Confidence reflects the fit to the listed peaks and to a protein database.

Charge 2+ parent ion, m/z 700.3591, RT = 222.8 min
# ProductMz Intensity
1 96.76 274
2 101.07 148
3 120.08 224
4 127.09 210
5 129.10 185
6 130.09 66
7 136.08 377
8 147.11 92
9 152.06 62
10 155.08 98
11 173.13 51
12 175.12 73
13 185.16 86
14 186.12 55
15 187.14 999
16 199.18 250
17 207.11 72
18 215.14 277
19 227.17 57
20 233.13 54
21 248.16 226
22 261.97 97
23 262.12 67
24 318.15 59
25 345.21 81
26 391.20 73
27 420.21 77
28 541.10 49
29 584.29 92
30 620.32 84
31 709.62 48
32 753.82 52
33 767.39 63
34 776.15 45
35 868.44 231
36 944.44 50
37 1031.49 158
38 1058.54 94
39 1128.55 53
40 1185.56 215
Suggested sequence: TLGPYTFSIGDTK
How sure: 99%
Modifications: none
Elemental formula: C64H98N14O21
Calculated monoisotopic mass: 1398.7031 Da
Cleavages seen: 9 of 12
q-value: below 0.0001
Measured neutral mass: 1398.704 Da
Order not shown by the fragments: T1-L2, S8-I9, G10-D11
Peak assignments:
187.14	a2
136.08	imm(Y)
215.14	b2
868.44	y8
248.16	y2
120.08	imm(F)
1185.56	y11
127.09	internal GP-CO
129.10	y1-H2O
1031.49	y9
155.08	internal GP
147.11	y1
584.29	y11-H2O++
620.32	y6
420.21	y4
130.09	y1-NH3
767.39	y7
1128.55	y10

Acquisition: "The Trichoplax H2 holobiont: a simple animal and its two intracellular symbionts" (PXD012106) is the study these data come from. In terms of species, the sample is from Trichoplax sp. H2. Cleaved with trypsin. Peptides were fragmented with HCD and the spectra were recorded on Q Exactive.